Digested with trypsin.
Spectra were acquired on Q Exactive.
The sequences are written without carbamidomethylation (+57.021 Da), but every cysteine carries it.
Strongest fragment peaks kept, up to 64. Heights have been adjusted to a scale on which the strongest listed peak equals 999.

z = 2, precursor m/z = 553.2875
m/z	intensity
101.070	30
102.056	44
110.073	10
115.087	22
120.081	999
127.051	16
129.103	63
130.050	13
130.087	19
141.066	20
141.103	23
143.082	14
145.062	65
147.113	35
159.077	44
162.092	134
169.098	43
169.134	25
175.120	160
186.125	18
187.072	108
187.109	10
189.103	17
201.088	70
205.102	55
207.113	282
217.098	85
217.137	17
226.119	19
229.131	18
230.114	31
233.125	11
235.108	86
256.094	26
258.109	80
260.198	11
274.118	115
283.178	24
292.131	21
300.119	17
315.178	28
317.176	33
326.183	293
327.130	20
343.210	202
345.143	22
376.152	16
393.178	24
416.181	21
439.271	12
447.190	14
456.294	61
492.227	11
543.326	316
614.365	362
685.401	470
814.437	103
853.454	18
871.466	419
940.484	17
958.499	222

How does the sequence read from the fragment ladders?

Precursor: m/z 553.2875; charge: 2+; neutral mass: 1104.560 Da.

Reading the y ions from the C-terminus, with water plus a proton (19.018) as the start:
y1 175.120: +156.102 = R
y3 343.210: +168.090 = a gap consistent with A + P
y4 456.294: +113.084 = L/I
y5 543.326: +87.032 = S
y6 614.365: +71.039 = A
y7 685.401: +71.036 = A
y8 814.437: +129.036 = E
y9 871.466: +57.029 = G
y10 958.499: +87.033 = S
From the final y ion to the full peptide (MH+): 147.07 = F

b ladder from the N-terminus, baseline proton = 1.007:
b2 235.108: +234.101 = a gap consistent with A + Y, or F + S, or H + P
b3 292.131: +57.023 = G

The steps fix FSGEAASL<168.090>R, where a mass stands for residues that they leave open. L = Leu or Ile.

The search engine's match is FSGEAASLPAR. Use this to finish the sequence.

- PA: calculated 168.090, observed 168.090
Peptide mass: 1104.556 Da (calculated).

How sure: very high, 99%
Peak labels: 175.120 (y1); 343.210 (y3); 456.294 (y4); 543.326 (y5); 614.365 (y6); 685.401 (y7); 814.437 (y8); 871.466 (y9); 958.499 (y10); 235.108 (b2); 292.131 (b3); 229.131 (y2-NH3); 326.183 (y3-NH3); 439.271 (y4-NH3); 853.454 (y9-H2O); 940.484 (y10-H2O); 217.098 (b2-H2O); 274.118 (b3-H2O); 207.113 (a2); 115.087 (int(AA-CO)); 127.051 (int(SG-H2O)); 141.066 (int(AS-H2O)); 141.103 (int(PA-CO)); 143.082 (int(AA)); 145.062 (int(SG)); 159.077 (int(AS)); 169.098 (int(PA)); 187.072 (int(GE)); 201.088 (int(EA)); 230.114 (int(AAS)); 258.109 (int(GEA)); 345.143 (int(SGEA)); 102.056 (imm E); 120.081 (imm F)